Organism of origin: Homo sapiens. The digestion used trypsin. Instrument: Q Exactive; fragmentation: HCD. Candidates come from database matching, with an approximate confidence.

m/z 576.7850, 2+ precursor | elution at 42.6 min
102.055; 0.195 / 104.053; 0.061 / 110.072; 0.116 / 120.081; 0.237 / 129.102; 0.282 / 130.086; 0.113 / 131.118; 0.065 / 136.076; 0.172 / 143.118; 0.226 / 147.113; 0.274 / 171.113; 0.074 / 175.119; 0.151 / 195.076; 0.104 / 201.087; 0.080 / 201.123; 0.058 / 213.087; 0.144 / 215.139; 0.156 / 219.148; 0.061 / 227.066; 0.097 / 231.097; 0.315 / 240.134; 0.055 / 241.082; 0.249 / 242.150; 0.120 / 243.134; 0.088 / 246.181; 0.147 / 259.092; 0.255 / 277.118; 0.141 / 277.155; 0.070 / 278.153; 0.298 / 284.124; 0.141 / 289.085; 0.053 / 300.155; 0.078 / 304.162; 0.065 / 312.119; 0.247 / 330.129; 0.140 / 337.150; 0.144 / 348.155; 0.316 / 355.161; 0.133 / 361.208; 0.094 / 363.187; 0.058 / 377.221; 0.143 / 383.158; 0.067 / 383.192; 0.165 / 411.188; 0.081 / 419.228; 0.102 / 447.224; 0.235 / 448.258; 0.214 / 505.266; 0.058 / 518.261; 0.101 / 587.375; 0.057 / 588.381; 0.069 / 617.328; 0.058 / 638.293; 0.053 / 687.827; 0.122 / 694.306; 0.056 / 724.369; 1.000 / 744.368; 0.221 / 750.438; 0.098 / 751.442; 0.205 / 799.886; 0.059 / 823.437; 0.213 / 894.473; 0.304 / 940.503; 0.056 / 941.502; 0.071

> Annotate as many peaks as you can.
147.113 = y1, 278.153 = y2, 377.221 = y3, 448.258 = y4, 724.369 = y6, 823.437 = y7, 894.473 = y8, 259.092 = b2, 330.129 = b3, 129.102 = y1-H2O, 130.086 = y1-NH3, 241.082 = b2-H2O, 312.119 = b3-H2O, 411.188 = b4-H2O, 102.055 = a1, 231.097 = a2, 143.118 = internal-AV-CO, 171.113 = internal-AV, 201.087 = internal-EA, 277.118 = internal-FE, 300.155 = internal-EAV, 348.155 = internal-FEA, 447.224 = internal-EAVF, 104.053 = immonium M, 120.081 = immonium F

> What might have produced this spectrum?
  EEAVFEAVMK | confident

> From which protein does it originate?
Kelch-like protein 41 (KLHL41, O60662), residues 193 to 202.

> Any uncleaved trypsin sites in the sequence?
None were missed.

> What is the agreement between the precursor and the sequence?
Calc. m/z 576.7839, error +1.9 ppm.

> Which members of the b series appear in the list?
b2 and b3.